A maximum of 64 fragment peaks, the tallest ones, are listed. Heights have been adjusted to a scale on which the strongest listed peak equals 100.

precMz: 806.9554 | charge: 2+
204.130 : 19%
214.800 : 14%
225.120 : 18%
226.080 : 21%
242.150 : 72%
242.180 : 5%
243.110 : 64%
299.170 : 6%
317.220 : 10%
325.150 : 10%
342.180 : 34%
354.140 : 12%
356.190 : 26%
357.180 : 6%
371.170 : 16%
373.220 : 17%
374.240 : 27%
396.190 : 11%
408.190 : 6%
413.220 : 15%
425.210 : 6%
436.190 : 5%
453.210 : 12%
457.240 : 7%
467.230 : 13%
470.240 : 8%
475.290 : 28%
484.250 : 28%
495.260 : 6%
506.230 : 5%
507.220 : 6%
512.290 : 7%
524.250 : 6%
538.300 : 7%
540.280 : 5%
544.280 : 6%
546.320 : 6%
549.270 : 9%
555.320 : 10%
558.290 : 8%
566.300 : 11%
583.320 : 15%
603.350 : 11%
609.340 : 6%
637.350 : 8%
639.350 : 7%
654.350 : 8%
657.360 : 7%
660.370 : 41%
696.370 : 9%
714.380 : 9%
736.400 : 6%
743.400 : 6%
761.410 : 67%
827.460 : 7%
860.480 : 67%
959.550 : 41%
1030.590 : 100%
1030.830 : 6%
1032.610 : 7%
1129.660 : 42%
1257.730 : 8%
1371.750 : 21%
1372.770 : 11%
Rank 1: LQNQVAVVTGGATGIGK - secure, 99%
Formula: C69H121N21O23
Calculated monoisotopic mass: 1611.8944 Da
Bonds covered: 13 of 16
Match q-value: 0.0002
From protein: Peroxisomal trans-2-enoyl-CoA reductase (Pecr, Q9WVK3)
Protein positions: 16-32
Organism: Rattus norvegicus
Neutral mass: 1611.896 Da
Termini: one end was not made by the enzyme
Labelled peaks: y3 = 317.220 | y4 = 374.240 | y5 = 475.290 | y6 = 546.320 | y7 = 603.350 | y8 = 660.370 | y9 = 761.410 | y10 = 860.480 | y11 = 959.550 | y12 = 1030.590 | y13 = 1129.660 | y14 = 1257.730 | y15 = 1371.750 | b2 = 242.150 | b3 = 356.190 | b4 = 484.250 | b5 = 583.320 | b6 = 654.350 | y9-H2O = 743.400 | b2-NH3 = 225.120 | b4-NH3 = 467.230 | b5-NH3 = 566.300 | b7-NH3 = 736.400 | internal-QN = 243.110 | internal-QVA = 299.170 | internal-NQV = 342.180 | internal-QNQ = 371.170

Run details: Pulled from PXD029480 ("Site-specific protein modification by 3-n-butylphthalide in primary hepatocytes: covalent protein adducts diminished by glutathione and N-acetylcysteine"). The origin of the sample is Rattus norvegicus. Digestion enzyme: trypsin. Acquisition instrument: Q Exactive HF-X.